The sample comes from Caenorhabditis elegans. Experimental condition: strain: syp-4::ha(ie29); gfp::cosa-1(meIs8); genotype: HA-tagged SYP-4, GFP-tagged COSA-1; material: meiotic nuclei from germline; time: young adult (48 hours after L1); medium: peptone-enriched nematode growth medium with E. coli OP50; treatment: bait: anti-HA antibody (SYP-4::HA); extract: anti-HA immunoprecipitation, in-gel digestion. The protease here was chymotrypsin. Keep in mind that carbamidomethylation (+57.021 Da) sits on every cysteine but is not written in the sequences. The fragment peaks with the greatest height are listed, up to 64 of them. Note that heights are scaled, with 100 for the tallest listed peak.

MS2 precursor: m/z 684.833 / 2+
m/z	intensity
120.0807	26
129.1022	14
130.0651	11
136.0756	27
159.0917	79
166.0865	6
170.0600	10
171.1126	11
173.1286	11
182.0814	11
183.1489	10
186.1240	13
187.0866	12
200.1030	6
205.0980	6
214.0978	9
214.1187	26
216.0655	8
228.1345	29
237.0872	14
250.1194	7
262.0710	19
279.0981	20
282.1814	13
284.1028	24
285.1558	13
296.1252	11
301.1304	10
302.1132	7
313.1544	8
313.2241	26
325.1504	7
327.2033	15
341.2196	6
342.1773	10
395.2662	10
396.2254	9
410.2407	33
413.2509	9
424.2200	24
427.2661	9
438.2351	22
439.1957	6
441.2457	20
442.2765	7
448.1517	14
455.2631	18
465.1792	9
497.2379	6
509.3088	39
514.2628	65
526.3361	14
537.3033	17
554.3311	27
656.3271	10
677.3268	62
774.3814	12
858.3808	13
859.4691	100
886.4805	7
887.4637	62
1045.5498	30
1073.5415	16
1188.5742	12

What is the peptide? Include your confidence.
{"RIEDYPIWNY": 0.99}

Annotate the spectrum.
136.0756 → imm. Y
159.0917 → imm. W
182.0814 → y(1)+
279.0981 → y(2)-NH3+
296.1252 → y(2)+
465.1792 → y(3)-NH3+
497.2379 → b(4)-NH3+
514.2628 → b(4)+
677.3268 → b(5)+
774.3814 → b(6)+
859.4691 → a(7)+
887.4637 → b(7)+
1045.5498 → a(8)+
1073.5415 → b(8)+